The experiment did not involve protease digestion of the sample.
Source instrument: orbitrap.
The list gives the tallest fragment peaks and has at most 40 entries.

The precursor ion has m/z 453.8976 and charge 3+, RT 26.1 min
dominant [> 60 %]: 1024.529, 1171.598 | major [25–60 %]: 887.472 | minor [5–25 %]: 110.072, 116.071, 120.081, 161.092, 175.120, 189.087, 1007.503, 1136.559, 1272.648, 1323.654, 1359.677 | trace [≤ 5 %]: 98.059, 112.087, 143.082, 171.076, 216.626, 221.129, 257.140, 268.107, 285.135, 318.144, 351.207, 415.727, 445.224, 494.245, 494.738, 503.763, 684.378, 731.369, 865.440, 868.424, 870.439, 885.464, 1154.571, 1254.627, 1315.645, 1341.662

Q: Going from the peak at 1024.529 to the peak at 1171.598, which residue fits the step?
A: The difference is 147.069, which corresponds to phenylalanine (F), residue mass 147.068.

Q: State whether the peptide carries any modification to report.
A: Nope.

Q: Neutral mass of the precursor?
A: 1358.671 Da, obtained as 3 × (m/z − 1.00728).

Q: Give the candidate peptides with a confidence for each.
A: STFHGEQLRER
Assignment confidence: high

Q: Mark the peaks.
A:
  110.072 imm. H
  112.087 imm. R-NH3
  120.081 imm. F
  161.092 a2
  171.076 b2-H2O
  175.120 y1
  189.087 b2
  257.140 internal FH-CO
  285.135 internal FH
  318.144 b3-H2O
  351.207 y5++
  415.727 y6++
  503.763 y8-H2O++
  684.378 y5-NH3
  870.439 y7-NH3
  887.472 y7
  1007.503 y8-NH3
  1024.529 y8
  1154.571 y9-NH3
  1171.598 y9
  1254.627 y10-H2O
  1272.648 y10
  1359.677 parent

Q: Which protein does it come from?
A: Serine/threonine-protein kinase MARK1 (MARK1, Q9P0L2), residues 612 to 622.